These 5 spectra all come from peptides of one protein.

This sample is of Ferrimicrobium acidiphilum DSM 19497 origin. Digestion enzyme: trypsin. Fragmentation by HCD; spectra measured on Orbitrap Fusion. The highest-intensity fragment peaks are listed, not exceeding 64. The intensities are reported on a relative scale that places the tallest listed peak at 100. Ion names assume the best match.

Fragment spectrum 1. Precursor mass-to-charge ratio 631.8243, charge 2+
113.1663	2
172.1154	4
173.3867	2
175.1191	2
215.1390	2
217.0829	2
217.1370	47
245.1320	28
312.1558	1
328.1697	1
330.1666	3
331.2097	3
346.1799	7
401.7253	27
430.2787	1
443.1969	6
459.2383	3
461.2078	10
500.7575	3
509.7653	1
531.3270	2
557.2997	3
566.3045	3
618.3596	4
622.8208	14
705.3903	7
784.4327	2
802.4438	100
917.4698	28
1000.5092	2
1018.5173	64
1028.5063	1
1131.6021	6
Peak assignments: 175.1191 y1; 215.1390 int. LT; 217.0829 int. TD; 217.1370 a2; 245.1320 b2; 312.1558 int. LTD-H2O; 328.1697 b3-H2O; 330.1666 int. LTD; 331.2097 y3; 346.1799 b3; 401.7253 y8(2+); 430.2787 y4; 443.1969 b4-H2O; 459.2383 y9(2+); 461.2078 b4; 500.7575 y10-H2O(2+); 509.7653 y10(2+); 531.3270 y5; 557.2997 y11-H2O(2+); 566.3045 y11(2+); 618.3596 y6; 622.8208 precursor-H2O(2+); 705.3903 y7; 784.4327 y8-H2O; 802.4438 y8; 917.4698 y9; 1000.5092 y10-H2O; 1018.5173 y10; 1131.6021 y11
Top candidate: MLTDPSSTVGVR
Conf.: almost certain

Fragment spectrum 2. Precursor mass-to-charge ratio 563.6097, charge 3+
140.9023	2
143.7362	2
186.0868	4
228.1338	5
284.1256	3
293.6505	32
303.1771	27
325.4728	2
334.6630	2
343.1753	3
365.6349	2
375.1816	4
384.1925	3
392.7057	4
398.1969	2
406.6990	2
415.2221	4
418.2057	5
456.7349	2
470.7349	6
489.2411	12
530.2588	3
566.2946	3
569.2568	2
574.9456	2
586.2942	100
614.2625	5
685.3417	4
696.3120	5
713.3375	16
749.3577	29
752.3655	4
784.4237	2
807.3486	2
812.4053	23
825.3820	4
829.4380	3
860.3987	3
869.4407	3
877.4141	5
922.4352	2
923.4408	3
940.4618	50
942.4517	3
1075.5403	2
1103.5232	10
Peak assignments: 186.0868 b2; 228.1338 int. VQ; 284.1256 int. PAD; 293.6505 y5(2+); 303.1771 y2; 375.1816 y6(2+); 398.1969 b8-NH3(2+); 418.2057 y3; 470.7349 b9(2+); 489.2411 y4; 586.2942 y5; 614.2625 b6; 685.3417 a7; 696.3120 b7-NH3; 713.3375 b7; 749.3577 y6; 752.3655 y13(2+); 812.4053 b8; 877.4141 y7; 923.4408 b9-NH3; 940.4618 b9; 1103.5232 b10
Top candidate: ANAYHGVVQYPADQR
Conf.: almost certain

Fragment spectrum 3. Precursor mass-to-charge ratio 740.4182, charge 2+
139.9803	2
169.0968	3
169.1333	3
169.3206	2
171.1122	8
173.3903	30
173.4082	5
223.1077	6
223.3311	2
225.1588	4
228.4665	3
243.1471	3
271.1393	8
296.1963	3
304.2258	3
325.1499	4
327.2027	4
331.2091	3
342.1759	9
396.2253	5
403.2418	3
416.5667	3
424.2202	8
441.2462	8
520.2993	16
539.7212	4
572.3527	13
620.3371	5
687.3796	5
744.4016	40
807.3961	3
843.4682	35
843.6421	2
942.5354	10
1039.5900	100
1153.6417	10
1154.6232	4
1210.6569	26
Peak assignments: 171.1122 b2; 271.1393 int. VGN; 296.1963 int. PVV; 327.2027 b4; 331.2091 y3; 342.1759 int. AVGN; 424.2202 b5-NH3; 441.2462 b5; 520.2993 y11(2+); 572.3527 y6; 620.3371 b7-NH3; 687.3796 y7; 744.4016 y8; 843.4682 y9; 942.5354 y10; 1039.5900 y11; 1153.6417 y12; 1210.6569 y13
Top candidate: VAVGNPVVGDAGLVGR
Conf.: almost certain

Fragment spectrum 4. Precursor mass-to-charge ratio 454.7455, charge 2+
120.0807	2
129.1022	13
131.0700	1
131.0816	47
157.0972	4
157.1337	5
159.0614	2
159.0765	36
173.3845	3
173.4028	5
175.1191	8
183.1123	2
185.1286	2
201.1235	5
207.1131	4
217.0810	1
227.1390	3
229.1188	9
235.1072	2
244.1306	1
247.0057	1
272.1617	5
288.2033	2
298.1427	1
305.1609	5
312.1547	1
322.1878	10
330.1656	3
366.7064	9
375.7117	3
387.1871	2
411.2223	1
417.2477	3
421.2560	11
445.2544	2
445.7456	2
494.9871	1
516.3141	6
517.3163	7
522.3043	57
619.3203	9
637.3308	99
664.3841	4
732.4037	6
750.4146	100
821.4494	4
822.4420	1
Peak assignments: 120.0807 imm. F; 131.0816 a2; 157.1337 int. AL-CO; 159.0765 b2; 175.1191 y1; 183.1123 int. TV-H2O; 185.1286 int. AL; 201.1235 int. TV; 217.0810 int. DT; 229.1188 int. LD; 272.1617 b3; 305.1609 y2-NH3; 312.1547 int. LDT-H2O; 322.1878 y2; 330.1656 int. LDT; 366.7064 y6-H2O(2+); 375.7117 y6(2+); 387.1871 b4; 421.2560 y3; 522.3043 y4; 619.3203 y5-H2O; 637.3308 y5; 732.4037 y6-H2O; 750.4146 y6; 821.4494 y7
Top candidate: SALDTVFR
Conf.: almost certain

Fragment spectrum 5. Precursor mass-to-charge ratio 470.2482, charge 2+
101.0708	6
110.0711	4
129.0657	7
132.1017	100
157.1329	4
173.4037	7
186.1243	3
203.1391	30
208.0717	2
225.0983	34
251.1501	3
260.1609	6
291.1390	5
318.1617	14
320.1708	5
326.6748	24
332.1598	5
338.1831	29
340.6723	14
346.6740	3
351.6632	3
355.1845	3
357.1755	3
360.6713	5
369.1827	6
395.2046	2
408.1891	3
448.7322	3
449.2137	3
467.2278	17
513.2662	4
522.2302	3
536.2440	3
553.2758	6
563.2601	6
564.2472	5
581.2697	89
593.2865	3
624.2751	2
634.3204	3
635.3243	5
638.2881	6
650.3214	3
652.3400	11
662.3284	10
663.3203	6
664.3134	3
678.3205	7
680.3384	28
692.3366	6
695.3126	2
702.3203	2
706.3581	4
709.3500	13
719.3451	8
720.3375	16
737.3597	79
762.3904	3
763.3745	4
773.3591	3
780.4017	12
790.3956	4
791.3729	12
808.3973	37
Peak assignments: 101.0708 int. GA-CO; 110.0711 imm. H; 129.0657 int. GA; 132.1017 y1; 203.1391 y2; 225.0983 b2; 251.1501 int. HL; 260.1609 y3; 291.1390 b5(2+); 320.1708 b3-H2O; 332.1598 b6-NH3(2+); 338.1831 b3; 340.6723 b6(2+); 357.1755 int. LEN; 360.6713 b7-NH3(2+); 369.1827 b7(2+); 449.2137 b4-H2O; 467.2278 b4; 553.2758 a5; 563.2601 b5-H2O; 564.2472 b5-NH3; 581.2697 b5; 652.3400 a6; 662.3284 b6-H2O; 680.3384 b6; 719.3451 b7-H2O; 720.3375 b7-NH3; 737.3597 b7; 780.4017 a8; 791.3729 b8-NH3; 808.3973 b8
Top candidate: SHLENVGAL
Conf.: almost certain

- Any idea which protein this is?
  Cell shape-determining protein MreC (mreC, A0A0D8FXX3).

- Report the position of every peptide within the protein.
  SALDTVFR (50-57), ANAYHGVVQYPADQR (60-74), SHLENVGAL (89-97), VAVGNPVVGDAGLVGR (144-159), MLTDPSSTVGVR (172-183).

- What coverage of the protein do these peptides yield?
  60 of 277 residues covered (22%).